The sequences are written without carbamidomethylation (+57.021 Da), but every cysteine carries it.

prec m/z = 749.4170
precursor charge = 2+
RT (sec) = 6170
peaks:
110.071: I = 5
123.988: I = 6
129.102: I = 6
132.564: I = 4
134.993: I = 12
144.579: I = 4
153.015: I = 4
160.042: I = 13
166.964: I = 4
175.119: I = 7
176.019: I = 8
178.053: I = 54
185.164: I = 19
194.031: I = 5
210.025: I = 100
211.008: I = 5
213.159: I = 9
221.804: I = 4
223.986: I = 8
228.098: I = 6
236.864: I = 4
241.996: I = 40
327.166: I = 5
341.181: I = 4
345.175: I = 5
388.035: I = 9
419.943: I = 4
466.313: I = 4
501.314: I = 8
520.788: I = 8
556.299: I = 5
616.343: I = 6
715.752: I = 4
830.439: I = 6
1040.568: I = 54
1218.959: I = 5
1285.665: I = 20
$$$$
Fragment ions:
y1	175.119
y4	501.314
y5	616.343
y7	830.439
y9	1040.568
y9^2+	520.788
y10^2+	556.299
y12	1285.665
b2	213.159
a2	185.164
Sequence: VLSSAPIDVDQVVR
P(correct): 99%
PTMs: none
Error: -0.3 ppm
Matched intensity: 30%
Cleavages seen: 7 of 13
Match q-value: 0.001
Precursor neutral mass: 1496.819 Da

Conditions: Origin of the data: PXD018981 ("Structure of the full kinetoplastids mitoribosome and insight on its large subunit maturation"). Organisms in this study: Leishmania tarentolae and Trypanosoma cruzi cruzi. Cleavage enzyme: trypsin. Acquisition was done on Q Exactive.